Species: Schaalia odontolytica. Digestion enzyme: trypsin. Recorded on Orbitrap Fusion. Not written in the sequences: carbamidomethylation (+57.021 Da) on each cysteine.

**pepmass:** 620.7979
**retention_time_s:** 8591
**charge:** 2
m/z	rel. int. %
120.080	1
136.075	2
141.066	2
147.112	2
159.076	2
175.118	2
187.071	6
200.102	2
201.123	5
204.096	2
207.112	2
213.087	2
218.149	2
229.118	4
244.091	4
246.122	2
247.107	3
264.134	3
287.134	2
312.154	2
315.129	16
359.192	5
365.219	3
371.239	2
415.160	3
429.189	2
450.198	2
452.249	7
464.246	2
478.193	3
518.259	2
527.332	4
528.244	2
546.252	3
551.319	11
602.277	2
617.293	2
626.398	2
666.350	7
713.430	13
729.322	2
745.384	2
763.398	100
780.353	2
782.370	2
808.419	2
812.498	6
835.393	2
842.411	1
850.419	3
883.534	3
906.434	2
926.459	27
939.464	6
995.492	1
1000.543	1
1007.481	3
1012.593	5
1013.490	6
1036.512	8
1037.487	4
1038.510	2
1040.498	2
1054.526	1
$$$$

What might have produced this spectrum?
ADQYPDVSFAK [99%]

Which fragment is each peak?
Imm-F (120.080); Imm-Y (136.075); y1 (147.112); a2 (159.076); b2 (187.071); y2-NH3 (201.123); PD internal (213.087); y2 (218.149); DQ internal (244.091); a3 (287.134); PDV internal (312.154); b3 (315.129); y3 (365.219); a4 (450.198); y4 (452.249); b4 (478.193); PDVSF internal (546.252); y5 (551.319); PDVSFA internal (617.293); y6 (666.350); y7-H2O (745.384); y7 (763.398); y8 (926.459); y9-H2O (1036.512); y9-NH3 (1037.487); y9 (1054.526)

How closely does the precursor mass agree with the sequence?
Theory gives m/z 620.7959; the error is then +3.3 ppm.